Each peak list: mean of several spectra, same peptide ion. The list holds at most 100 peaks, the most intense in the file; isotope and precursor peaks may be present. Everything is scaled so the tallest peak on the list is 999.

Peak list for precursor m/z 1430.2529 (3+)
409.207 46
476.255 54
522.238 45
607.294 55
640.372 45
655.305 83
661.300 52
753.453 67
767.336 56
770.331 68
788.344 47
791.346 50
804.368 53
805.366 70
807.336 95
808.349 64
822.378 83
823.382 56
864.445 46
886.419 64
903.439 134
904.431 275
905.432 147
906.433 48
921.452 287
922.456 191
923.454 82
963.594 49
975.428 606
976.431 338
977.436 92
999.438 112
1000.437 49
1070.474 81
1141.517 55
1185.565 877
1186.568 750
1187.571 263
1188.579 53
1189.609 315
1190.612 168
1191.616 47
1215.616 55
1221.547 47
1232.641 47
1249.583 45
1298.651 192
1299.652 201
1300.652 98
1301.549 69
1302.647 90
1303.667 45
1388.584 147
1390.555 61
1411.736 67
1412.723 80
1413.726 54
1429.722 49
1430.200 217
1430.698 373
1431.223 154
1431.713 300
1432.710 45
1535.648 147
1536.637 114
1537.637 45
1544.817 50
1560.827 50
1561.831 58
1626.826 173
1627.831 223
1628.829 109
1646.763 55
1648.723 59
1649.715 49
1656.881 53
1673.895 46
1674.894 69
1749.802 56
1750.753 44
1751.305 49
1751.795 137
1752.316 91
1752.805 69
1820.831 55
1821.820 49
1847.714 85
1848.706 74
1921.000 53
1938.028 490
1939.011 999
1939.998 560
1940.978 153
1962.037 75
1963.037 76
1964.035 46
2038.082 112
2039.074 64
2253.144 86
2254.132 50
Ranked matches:
- DGEHQTVM(ox)MGWTGDNGDPDN(deam)FFATLFSC(cam)AASEQGSNYSK (prob. 45%)
- DGEHQTVMM(ox)GWTGDNGDPDN(deam)FFATLFSC(cam)AASEQGSNYSK (prob. 40%)
- DGEHQTVM(ox)MGWTGDN(deam)GDPDNFFATLFSC(cam)AASEQGSNYSK (prob. 5%)
Protein: Dipeptide-binding protein (dppA, P23847); Protein positions: 423-461; Taxon: Escherichia coli
Assignments (best match):
655.305 → y6
767.336 → b7
975.428 → y18-H2O²⁺
999.438 → y9
1000.437 → y9 isotope
1070.474 → y10
1141.517 → y11
1221.547 → y22²⁺
1301.549 → y12
1388.584 → y13
1535.648 → y14
1536.637 → y14 isotope
1537.637 → y14 2nd isotope
1648.723 → y15
1649.715 → y15 isotope
1749.802 → y16
1820.831 → y17
1821.820 → y17 isotope
1847.714 → b17
1848.706 → b17 isotope

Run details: The sample originates from Escherichia coli. Fragmented using HCD.